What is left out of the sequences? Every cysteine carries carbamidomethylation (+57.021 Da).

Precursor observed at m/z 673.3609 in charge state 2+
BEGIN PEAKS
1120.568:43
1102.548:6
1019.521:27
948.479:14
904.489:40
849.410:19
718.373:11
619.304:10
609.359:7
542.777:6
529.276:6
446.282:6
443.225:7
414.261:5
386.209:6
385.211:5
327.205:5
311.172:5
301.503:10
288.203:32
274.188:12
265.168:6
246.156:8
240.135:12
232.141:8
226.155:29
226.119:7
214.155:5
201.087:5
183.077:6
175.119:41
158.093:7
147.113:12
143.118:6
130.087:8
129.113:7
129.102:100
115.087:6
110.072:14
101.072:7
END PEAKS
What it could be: {"PKTAVMVSEEVR": 0.99}
Precursor mass error: +0.1 ppm; Bond coverage: 8 of 11; Stretches of unproven order: P1-K2, S8-E10
Ion assignments: y1 +R = 175.119; y2 +V = 274.188; y5 +SEE = 619.304; y6 +V = 718.373; y7 +M = 849.410; y8 +V = 948.479; y9 +A = 1019.521; y10 +T = 1120.568; b2 +PK = 226.155; b3 +T = 327.205; y1-17 = 158.093; y10-18 = 1102.548; R immonium = 129.113

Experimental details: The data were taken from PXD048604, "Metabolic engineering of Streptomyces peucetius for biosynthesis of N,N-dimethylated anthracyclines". The sample comes from Streptomyces peucetius subsp. caesius. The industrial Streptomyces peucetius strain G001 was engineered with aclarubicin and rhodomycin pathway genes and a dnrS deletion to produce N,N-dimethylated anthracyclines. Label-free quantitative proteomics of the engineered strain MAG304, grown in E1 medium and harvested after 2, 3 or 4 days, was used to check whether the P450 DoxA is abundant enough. Enzyme: trypsin. Instrument and fragmentation method: Q Exactive HF, HCD.